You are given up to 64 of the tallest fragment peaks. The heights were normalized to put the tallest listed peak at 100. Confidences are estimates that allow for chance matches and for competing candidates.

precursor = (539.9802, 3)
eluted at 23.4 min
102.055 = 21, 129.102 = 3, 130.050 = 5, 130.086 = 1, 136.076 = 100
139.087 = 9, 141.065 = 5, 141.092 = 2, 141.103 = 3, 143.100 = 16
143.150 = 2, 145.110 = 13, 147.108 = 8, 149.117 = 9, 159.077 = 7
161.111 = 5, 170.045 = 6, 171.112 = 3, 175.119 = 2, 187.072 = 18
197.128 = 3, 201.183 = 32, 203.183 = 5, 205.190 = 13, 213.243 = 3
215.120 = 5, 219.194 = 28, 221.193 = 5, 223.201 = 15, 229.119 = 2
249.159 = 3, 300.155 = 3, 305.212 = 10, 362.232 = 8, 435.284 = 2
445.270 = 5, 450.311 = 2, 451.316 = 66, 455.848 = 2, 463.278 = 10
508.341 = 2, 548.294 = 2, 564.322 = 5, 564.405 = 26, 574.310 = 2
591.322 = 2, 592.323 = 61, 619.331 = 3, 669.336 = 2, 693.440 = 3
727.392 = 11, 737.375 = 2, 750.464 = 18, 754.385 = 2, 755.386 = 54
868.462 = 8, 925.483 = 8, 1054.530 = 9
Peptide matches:
1. [iTRAQ8plex]-GTEYLGELK[iTRAQ8plex] (confidence 99%)
Chemical formula: C59[13C]14H120N16[15N]2O22; Precursor mass error: -2.9 ppm; Explained intensity: 68%; Protein match: Apolipoprotein Eb (A0A3Q1F5C2); Observed mass: 1616.919 Da
Fragment ions:
mz,ion
102.055,imm E
136.076,imm Y
159.077,int GE-CO
171.112,int LG
187.072,int GE
300.155,int LGE
305.212,intact tag
362.232,b1+
435.284,a2+
445.270,b2-H2O+
451.316,y1+
463.278,b2+
564.322,a3+
564.405,y2+
574.310,b3-H2O+
592.323,b3+
693.440,y3+
727.392,a4+
737.375,b4-H2O+
750.464,y4+
755.386,b4+
868.462,b5+
925.483,b6+
1054.530,b7+

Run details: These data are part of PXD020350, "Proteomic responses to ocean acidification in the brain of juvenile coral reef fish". The sample comes from Acanthochromis polyacanthus. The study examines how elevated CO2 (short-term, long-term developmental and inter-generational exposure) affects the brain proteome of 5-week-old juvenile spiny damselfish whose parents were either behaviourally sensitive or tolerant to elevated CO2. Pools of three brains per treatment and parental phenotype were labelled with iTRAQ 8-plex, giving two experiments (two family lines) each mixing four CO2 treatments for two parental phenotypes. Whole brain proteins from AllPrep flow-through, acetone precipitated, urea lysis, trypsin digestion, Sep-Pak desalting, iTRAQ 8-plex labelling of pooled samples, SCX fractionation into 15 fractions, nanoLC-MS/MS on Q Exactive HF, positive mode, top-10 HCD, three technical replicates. Experimental condition: material: whole brain; time: juvenile, 5 weeks old; extract: protein, tryptic peptides, SCX fractionated; mixed channels: control and elevated CO2 (short-term, long-term, inter-generational) for sensitive and tolerant parental phenotypes. Proteins were digested with trypsin. The spectra were recorded on Q Exactive HF.